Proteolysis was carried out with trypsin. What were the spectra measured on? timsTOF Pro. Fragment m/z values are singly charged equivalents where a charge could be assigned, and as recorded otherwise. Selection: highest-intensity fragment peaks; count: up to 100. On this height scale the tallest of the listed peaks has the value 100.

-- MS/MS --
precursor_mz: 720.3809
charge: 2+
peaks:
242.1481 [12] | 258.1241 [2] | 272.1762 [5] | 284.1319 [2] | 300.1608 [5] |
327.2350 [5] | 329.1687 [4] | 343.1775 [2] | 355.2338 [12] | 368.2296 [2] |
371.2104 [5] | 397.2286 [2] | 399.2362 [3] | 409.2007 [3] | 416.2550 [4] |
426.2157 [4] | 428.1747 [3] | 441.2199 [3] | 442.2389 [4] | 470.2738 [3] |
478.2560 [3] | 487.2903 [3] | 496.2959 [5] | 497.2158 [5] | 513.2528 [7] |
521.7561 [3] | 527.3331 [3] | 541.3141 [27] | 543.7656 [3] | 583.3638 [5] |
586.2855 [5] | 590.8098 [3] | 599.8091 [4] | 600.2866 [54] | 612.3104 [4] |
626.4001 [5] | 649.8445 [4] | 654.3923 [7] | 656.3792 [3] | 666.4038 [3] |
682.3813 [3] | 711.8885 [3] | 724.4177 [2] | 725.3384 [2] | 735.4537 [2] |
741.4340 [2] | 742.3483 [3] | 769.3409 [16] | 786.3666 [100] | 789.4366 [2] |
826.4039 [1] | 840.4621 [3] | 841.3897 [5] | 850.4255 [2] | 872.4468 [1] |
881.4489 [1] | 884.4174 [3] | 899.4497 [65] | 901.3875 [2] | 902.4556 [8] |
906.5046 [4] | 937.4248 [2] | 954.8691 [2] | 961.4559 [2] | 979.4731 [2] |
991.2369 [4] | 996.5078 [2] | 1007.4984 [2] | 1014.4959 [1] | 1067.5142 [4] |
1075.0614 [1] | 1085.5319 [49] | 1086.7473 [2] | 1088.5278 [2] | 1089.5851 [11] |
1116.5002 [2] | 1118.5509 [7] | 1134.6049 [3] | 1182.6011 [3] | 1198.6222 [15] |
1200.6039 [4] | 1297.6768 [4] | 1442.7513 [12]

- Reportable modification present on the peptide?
  Modifications to report: none.

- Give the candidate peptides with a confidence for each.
  AAVLWLWSSHNR
Chance of being right: 99%

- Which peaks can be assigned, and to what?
  y6 786.3666 | y7 899.4497 | y5 600.2866 | y8 1085.5319 | b5 541.3141 | y6-NH3 769.3409 | y9 1198.6222 | b4 355.2338 | b3 242.1481 | b6 654.3923 | y4 513.2528 | a6 626.4001 | y10 1297.6768 | y3 426.2157 | y9(2+) 599.8091 | y8-H2O 1067.5142 | VLW internal 399.2362 | y3-NH3 409.2007 | AVLW internal 470.2738 | y7-H2O(2+) 441.2199 | b7 840.4621 | y9-H2O(2+) 590.8098 | y7-H2O 881.4489

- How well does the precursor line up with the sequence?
  Calculated m/z 720.3808 implies an error of +0.2 ppm.

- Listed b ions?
  b3, b4, b5, b6 and b7.